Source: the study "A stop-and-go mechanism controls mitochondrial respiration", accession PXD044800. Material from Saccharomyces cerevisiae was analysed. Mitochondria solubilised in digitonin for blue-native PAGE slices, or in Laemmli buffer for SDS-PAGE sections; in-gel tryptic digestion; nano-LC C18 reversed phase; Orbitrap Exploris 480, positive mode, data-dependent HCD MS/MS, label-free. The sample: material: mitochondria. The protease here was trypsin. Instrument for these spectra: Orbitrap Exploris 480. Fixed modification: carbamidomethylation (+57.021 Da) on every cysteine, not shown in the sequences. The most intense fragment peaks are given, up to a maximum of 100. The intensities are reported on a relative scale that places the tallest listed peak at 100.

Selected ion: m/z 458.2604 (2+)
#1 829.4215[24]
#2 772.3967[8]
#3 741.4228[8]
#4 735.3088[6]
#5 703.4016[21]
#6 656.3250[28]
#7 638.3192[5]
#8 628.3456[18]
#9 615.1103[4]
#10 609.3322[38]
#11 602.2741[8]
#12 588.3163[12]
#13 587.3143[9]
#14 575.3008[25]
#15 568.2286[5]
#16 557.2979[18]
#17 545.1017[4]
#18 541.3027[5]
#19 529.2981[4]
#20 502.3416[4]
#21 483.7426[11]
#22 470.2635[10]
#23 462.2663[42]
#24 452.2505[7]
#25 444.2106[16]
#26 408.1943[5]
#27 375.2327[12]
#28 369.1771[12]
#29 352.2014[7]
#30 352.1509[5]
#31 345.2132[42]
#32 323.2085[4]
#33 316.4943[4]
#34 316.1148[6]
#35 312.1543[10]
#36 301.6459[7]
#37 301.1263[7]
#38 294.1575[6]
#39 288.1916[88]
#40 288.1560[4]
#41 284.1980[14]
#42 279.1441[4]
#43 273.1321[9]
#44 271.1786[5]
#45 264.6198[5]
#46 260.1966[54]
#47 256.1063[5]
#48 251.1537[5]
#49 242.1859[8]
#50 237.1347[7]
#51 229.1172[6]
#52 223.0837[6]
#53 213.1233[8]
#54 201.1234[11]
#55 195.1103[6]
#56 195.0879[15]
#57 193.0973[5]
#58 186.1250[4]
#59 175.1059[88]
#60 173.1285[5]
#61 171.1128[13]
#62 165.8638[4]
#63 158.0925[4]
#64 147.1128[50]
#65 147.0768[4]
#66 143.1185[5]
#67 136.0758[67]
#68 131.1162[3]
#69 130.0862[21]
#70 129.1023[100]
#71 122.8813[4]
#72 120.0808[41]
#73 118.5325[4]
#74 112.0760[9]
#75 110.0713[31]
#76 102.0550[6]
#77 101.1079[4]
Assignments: y1 +K = 147.1128, y2 +L = 260.1966, y5 +EAD = 575.3008, y5²⁺ = 288.1560, y6 +K = 703.4016, y6²⁺ = 352.2014, b2 +(+27.99)-AL = 213.1233, b4 +KE = 470.2635, b5 +A = 541.3027, b6 +D = 656.3250, y1-H2O = 129.1023, y1-NH3 = 130.0862, y2-H2O = 242.1859, y5-H2O = 557.2979, b2-H2O = 195.1103, b3-H2O = 323.2085, b4-H2O = 452.2505, b6-H2O = 638.3192, internal EAD = 316.1148, internal KEAD = 444.2106, imm. K = 101.1079, imm. E = 102.0550
Best match: (+27.99)-ALKEADLK
Estimated probability: 85%
Other contenders: none found
Modified residues: formylation on the N-terminus | Molecular formula: C40H70N10O14 | Theoretical neutral mass: 914.5073 Da | Precursor mass error: -1.1 ppm | Bond coverage: 6 of 7 | Protein's organism: Saccharomyces cerevisiae | Neutral mass: 914.506 Da | Stretches of unproven order: A1-L2